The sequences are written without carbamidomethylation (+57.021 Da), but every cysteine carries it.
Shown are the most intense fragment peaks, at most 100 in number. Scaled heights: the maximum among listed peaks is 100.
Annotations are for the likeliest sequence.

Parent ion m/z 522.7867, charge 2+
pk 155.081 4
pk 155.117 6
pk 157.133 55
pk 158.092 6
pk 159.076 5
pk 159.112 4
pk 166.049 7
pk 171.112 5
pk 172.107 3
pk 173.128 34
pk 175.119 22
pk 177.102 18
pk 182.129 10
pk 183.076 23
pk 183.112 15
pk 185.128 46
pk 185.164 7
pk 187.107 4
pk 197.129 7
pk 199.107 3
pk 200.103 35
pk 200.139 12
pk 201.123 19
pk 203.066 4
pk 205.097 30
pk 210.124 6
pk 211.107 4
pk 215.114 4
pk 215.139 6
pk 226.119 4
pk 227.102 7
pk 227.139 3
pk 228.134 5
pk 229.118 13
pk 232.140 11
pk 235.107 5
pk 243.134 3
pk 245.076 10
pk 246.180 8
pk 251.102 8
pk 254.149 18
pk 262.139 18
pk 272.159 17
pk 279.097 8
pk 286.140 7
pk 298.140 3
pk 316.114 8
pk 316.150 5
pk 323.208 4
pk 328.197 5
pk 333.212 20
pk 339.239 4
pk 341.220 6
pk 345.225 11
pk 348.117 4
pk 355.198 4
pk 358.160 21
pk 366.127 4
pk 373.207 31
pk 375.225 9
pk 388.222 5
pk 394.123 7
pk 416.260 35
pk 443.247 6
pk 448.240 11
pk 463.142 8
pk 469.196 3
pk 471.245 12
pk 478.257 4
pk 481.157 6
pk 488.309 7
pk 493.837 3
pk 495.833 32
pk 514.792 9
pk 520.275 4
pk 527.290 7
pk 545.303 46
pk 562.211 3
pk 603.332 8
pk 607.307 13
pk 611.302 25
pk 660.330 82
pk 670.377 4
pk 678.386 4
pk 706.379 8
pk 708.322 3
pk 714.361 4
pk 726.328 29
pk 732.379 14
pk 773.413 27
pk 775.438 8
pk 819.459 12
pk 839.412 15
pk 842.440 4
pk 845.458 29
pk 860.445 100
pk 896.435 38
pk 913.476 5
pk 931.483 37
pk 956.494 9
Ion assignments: 175.119 (y1), 232.140 (y2), 345.225 (y3), 416.260 (y4), 545.303 (y5), 660.330 (y6), 773.413 (y7), 860.445 (y8), 931.483 (y9), 185.128 (b2), 272.159 (b3), 158.092 (y1-NH3), 215.114 (y2-NH3), 328.197 (y3-NH3), 527.290 (y5-H2O), 842.440 (y8-H2O), 913.476 (y9-H2O), 254.149 (b3-H2O), 611.302 (b6-H2O), 157.133 (a2), 159.076 (internal AS), 171.112 (internal LG), 173.128 (internal SL-CO), 183.112 (internal SL-H2O), 201.123 (internal SL), 229.118 (internal LD), 245.076 (internal DE), 298.140 (internal SLD-H2O), 316.114 (internal DEA), 316.150 (internal SLD), 358.160 (internal LDE)
Match: LASLDEALGR [99%]
Elemental formula: C44H77N13O16 | Calculated mass: 1043.5611 Da | Precursor error: -2.2 ppm | Matched intensity: 51% | Bonds covered: 9 of 9 | Taxon: Ruegeria pomeroyi | Residues the ladder does not order: none
Probably co-isolated: FGLDYDSVK (2+, m/z 522.26): 205.097 (b2), 246.180 (y2), 333.212 (y3), 448.240 (y4), 726.328 (y6), 839.412 (y7), 896.435 (y8)

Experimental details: Species listed for the study: Alteromonas macleodii and Ruegeria pomeroyi DSS-3. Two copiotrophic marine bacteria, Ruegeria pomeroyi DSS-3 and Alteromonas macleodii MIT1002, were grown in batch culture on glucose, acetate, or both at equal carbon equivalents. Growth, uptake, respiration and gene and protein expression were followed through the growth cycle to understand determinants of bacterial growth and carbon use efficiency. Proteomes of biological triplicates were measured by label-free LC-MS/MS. The sample: strain: DSS-3; material: cells; medium: acetate. Enzyme used for proteolysis: trypsin. What were the spectra measured on? Orbitrap Fusion.